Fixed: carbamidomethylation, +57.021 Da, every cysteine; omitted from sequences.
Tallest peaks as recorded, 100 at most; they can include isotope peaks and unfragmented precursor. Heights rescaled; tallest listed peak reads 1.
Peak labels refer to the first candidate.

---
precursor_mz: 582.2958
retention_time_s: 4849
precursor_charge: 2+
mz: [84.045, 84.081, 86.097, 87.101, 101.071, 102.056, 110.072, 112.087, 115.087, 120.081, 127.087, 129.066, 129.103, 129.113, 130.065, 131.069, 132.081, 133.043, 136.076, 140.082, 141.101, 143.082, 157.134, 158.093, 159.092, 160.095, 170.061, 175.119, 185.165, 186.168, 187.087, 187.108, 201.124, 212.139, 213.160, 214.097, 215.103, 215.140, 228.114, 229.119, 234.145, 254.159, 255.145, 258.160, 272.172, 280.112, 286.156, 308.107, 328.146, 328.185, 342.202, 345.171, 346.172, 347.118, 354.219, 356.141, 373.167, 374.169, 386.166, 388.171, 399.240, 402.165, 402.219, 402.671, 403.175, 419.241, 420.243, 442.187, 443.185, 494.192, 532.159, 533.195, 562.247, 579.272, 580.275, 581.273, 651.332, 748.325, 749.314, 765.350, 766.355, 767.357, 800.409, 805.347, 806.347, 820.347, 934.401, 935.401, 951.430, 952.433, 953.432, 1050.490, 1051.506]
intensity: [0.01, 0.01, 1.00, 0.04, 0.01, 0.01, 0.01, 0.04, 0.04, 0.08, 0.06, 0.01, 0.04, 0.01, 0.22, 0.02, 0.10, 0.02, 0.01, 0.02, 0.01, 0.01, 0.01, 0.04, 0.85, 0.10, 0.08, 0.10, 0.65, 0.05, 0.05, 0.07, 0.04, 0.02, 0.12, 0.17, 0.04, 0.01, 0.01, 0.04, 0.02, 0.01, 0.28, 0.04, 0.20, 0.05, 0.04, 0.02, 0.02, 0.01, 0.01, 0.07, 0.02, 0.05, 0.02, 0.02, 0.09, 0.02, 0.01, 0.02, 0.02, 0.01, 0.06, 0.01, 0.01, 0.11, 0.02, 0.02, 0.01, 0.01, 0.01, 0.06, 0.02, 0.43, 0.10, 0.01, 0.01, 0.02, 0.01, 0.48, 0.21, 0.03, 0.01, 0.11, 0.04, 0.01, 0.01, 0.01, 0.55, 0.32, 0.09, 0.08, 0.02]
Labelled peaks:
175.119,y1 +R
272.172,y2 +P
419.241,y3 +F
579.272,y4 +C
765.350,y5 +W
951.430,y6 +W
1050.490,y7 +V
213.160,b2 +IV
399.240,b3 +W
158.093,y1-NH3
254.159,y2-H2O
255.145,y2-NH3
562.247,y4-NH3
748.325,y5-NH3
934.401,y6-NH3
185.165,a2
258.160,internal-VW-CO
280.112,internal-CF-CO
286.156,internal-VW
308.107,internal-CF
345.171,internal-WW-CO
347.118,internal-WC
373.167,internal-WW
533.195,internal-WWC
86.097,L/I immonium
112.087,R-NH3 immonium
120.081,F immonium
129.113,R immonium
133.043,C(cam) immonium
159.092,W immonium
87.101,L/I immonium+i
160.095,W immonium+i
186.168,a2+i
346.172,internal-WW-CO+i
374.169,internal-WW+i
420.243,y3+i
580.275,y4+i
581.273,y4+2i
766.355,y5+i
767.357,y5+2i
935.401,y6-NH3+i
952.433,y6+i
953.432,y6+2i
Best hit: IVWWCFPR, probability 0.99
Mods: only the fixed ones | Precursor mass error: +2.1 ppm | Intensity explained: 80% | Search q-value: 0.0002 | Order not shown by the fragments: none

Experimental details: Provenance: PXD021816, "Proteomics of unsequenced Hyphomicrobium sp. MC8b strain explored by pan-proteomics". The specimen is from Hyphomicrobium sp. MC8b. Differential label-free shotgun proteomics of the unsequenced dichloromethane-degrading bacterium Hyphomicrobium sp. MC8b grown with dichloromethane or methanol as sole carbon source (five biological replicates each in the study), searched against a pan-proteome database of 13 Hyphomicrobium genomes. The aim was to identify proteins needed for dichloromethane degradation, notably the DcmA dehalogenase. Conditions of this sample: strain: MC8b; material: cells; medium: mineral minimal medium; time: exponential phase; genome: PRJEB40967. Proteolysis was carried out with trypsin. The data come from Q Exactive HF.